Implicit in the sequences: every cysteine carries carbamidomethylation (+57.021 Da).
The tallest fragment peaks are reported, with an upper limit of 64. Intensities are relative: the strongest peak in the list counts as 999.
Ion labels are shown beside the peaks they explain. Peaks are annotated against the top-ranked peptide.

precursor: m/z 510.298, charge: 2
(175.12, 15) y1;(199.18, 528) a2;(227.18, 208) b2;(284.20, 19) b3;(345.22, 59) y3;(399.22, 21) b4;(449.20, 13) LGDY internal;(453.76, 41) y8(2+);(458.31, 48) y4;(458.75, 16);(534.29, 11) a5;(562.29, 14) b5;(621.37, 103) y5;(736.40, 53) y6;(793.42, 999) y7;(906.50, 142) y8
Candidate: LLGDYIGIR (0.99)
Modifications: none; Monoisotopic mass: 1018.5811 Da; Share of listed intensity explained: 99%; Cleavages seen: 7 of 8; Stretches of unproven order: G7-I8

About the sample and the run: Precursor fragmentation: HCD. Origin: chemical peptide synthesis.